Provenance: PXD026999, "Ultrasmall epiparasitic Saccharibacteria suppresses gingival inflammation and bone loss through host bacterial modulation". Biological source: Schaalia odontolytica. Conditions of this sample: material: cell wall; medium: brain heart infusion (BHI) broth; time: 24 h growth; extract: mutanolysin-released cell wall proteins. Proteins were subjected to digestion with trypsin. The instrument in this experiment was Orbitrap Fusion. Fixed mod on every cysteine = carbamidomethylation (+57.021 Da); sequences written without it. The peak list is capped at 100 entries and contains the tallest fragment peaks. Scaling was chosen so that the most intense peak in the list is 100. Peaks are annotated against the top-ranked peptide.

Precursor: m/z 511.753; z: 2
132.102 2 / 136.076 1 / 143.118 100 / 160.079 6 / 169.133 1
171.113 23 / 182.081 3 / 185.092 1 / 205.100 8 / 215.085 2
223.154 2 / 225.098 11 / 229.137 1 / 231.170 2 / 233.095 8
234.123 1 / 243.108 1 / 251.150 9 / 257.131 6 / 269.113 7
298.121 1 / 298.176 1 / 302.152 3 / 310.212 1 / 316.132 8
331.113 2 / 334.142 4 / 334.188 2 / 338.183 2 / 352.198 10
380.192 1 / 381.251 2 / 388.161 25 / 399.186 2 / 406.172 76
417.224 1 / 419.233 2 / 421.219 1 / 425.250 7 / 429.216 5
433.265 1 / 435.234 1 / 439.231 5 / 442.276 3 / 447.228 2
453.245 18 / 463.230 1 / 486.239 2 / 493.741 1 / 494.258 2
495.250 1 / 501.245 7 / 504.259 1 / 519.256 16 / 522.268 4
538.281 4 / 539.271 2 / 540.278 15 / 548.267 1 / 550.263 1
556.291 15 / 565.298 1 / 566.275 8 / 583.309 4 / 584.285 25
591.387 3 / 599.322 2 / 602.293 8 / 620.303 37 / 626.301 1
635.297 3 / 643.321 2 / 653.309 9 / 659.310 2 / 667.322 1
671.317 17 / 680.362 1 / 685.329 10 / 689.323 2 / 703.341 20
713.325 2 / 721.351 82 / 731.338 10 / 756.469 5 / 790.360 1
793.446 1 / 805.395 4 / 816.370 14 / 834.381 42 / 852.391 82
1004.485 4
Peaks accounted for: Imm-Y at 136.076 | a2+ at 143.118 | b2+ at 171.113 | y1+ at 182.081 | MT-CO internal at 205.100 | MT-H2O internal at 215.085 | IH-CO internal at 223.154 | HS internal at 225.098 | MT internal at 233.095 | IH internal at 251.150 | y2+ at 269.113 | b3+ at 302.152 | MTT-H2O internal at 316.132 | MTT internal at 334.142 | TIH-H2O internal at 334.188 | IHS internal at 338.183 | TIH internal at 352.198 | y3-H2O+ at 388.161 | y3+ at 406.172 | b8++ at 421.219 | TIHS internal at 439.231 | IMTT internal at 447.228 | TTIH internal at 453.245 | b5-H2O+ at 486.239 | y4-H2O+ at 501.245 | y4+ at 519.256 | b6-H2O+ at 599.322 | y5-H2O+ at 602.293 | y5+ at 620.303 | y6-H2O+ at 703.341 | y6+ at 721.351 | y7-H2O+ at 834.381 | y7+ at 852.391
Proposed peptides: {"GIMTTIHSY": "confident"}
PTMs: none
Formula: C45H71N11O14S
Intensity explained: 73%
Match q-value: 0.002
Precursor neutral mass: 1021.491 Da
Specificity: one end was not made by the enzyme
Stretches of unproven order: G1-I2